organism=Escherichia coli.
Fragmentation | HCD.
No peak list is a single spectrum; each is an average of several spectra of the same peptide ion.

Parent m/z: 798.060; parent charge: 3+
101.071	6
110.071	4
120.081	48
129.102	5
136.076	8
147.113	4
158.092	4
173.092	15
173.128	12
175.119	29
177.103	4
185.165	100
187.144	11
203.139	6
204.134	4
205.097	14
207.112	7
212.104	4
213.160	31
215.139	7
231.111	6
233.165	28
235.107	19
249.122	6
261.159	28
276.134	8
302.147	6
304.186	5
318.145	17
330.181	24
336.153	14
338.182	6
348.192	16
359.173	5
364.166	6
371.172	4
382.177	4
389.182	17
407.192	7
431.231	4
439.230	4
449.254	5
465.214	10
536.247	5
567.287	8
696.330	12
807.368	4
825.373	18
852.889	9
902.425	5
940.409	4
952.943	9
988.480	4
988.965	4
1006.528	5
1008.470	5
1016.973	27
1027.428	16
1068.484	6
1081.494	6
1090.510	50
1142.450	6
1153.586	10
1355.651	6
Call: VIFGATVTVLNLDSDEEQTYR plus a sodium ion in place of a proton (+21.982 Da), site not determined (almost certain, 99%)
Protein's organism: Escherichia coli
Ion assignments: [(101.071, "imm(Q)"), (120.081, "imm(F)"), (136.076, "imm(Y)"), (158.092, "y1-NH3"), (173.092, "int AT"), (175.119, "y1"), (177.103, "int FG-CO"), (185.165, "a2"), (205.097, "int FG"), (213.160, "b2"), (233.165, "int IF-CO"), (261.159, "int IF"), (276.134, "int FGA"), (338.182, "y2"), (439.230, "y3"), (567.287, "y4"), (696.330, "y5"), (807.368, "y6-H2O"), (825.373, "y6"), (852.889, "y14²⁺"), (902.425, "y15²⁺"), (940.409, "y7"), (952.943, "y16²⁺"), (1008.470, "y18-NH3²⁺"), (1016.973, "y18²⁺"), (1027.428, "y8"), (1081.494, "y19-H2O²⁺"), (1090.510, "y19²⁺")]